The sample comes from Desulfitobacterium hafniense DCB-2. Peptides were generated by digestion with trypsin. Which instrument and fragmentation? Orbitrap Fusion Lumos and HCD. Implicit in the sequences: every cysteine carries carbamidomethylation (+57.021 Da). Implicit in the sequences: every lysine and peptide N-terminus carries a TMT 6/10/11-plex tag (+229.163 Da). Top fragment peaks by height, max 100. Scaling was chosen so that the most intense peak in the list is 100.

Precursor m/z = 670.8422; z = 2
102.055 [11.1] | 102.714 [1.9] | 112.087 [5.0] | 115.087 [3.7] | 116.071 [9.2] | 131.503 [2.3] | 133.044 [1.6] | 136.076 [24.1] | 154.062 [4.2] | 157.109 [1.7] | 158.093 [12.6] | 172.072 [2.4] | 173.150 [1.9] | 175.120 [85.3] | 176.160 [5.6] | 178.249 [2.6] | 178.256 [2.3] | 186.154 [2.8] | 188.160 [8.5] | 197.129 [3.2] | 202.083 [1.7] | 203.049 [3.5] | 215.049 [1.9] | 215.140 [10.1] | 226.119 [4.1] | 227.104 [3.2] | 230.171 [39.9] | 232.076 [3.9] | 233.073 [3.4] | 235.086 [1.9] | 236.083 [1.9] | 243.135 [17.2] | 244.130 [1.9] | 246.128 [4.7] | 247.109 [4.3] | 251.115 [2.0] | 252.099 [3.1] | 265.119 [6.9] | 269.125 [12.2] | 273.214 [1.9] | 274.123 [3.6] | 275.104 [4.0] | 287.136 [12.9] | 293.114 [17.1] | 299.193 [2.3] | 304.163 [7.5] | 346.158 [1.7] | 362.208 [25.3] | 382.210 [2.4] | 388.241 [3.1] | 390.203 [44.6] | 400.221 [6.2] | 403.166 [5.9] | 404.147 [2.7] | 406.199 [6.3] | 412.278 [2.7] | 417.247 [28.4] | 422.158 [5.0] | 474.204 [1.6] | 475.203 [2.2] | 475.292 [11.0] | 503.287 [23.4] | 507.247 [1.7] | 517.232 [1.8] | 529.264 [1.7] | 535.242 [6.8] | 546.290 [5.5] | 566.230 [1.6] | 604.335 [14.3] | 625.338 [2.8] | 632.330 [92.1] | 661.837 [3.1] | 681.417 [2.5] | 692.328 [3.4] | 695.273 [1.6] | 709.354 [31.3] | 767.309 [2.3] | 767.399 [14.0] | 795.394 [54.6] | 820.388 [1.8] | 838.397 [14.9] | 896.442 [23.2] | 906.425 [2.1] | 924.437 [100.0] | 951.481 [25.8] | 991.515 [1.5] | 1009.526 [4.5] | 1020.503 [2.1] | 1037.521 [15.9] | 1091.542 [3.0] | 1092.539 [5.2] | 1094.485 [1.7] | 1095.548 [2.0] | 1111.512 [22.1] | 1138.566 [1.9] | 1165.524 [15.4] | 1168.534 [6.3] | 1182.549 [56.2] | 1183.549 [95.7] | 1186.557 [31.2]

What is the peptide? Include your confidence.
- CLEYEIER (0.99)

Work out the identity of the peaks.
[(175.120, "y1"), (304.163, "y2"), (417.247, "y3"), (546.290, "y4"), (709.354, "y5"), (838.397, "y6"), (951.481, "y7"), (390.203, "b1"), (503.287, "b2"), (632.330, "b3"), (795.394, "b4"), (924.437, "b5"), (1037.521, "b6"), (157.109, "y1-H2O"), (158.093, "y1-NH3"), (287.136, "y2-NH3"), (400.221, "y3-NH3"), (529.264, "y4-NH3"), (692.328, "y5-NH3"), (820.388, "y6-H2O"), (906.425, "b5-H2O"), (362.208, "a1"), (475.292, "a2"), (604.335, "a3"), (767.399, "a4"), (896.442, "a5"), (1009.526, "a6"), (661.837, "precursor-H2O²⁺"), (215.140, "int(LE-CO)"), (243.135, "int(LE)"), (265.119, "int(EY-CO)"), (275.104, "int(EY-H2O)"), (293.114, "int(EY)"), (404.147, "int(EYE-H2O)"), (406.199, "int(LEY)"), (422.158, "int(EYE)"), (535.242, "int(LEYE)"), (102.055, "immonium E"), (112.087, "immonium R-NH3"), (133.044, "immonium C(cam)"), (136.076, "immonium Y"), (230.171, "intact tag")]

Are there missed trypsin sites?
There are none.

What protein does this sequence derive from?
Aspartyl/glutamyl-tRNA(Asn/Gln) amidotransferase subunit B (gatB, B8FP47), residues 233 to 240.

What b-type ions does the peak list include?
b1, b2, b3, b4, b5 and b6.

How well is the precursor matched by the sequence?
Since the calculated m/z is 670.8395, the error works out to +4.0 ppm.